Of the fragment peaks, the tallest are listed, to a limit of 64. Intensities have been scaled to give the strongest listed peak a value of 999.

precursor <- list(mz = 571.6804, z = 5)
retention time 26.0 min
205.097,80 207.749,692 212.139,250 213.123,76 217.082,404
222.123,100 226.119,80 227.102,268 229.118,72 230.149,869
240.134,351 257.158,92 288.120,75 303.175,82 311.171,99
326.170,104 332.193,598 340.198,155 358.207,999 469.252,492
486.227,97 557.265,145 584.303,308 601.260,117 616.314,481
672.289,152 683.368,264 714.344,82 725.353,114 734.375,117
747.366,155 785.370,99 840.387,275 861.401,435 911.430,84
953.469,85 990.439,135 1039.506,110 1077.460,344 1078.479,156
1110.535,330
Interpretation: TKQPEVIDAREEAPAAASENMFHGQK (fairly confident)
PTMs: none
Formula: C121H192N36O42S
Theoretical neutral mass: 2853.3716 Da
Precursor mass error: -2.1 ppm
Matched intensity: 75%
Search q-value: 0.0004
Observed mass: 2853.366 Da
Order not fixed by the main ion series: T1-K2, P4-E5, I7-A13, P14-A17, G24-K26
Peaks accounted for: b3 (358.21), b2 (230.15), y3 (332.19), y4 (469.25), y5 (616.31), y7 (861.40), int. SE (217.08), int. APA (240.13), y9 (1077.46), b5 (584.30), int. PE (227.10), b6 (683.37), b2-18 (212.14), y6 (747.37), b3-18 (340.20), y8 (990.44), b13(2+) (734.38), int. PEV (326.17), int. APAA (311.17), y15-18(2+) (785.37), int. AREE (486.23), y2-18 (257.16), parent(4+) (714.34), int. QP (226.12), b2-17 (213.12), int. ASE (288.12), int. EV (229.12)

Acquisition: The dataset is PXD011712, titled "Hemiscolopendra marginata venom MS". Material from Hemiscolopendra marginata was analysed. Experimental condition: material: whole venom; treatment: spiked with E. coli protein standards. Proteins were cut into peptides with trypsin. The peptides were measured on Q Exactive.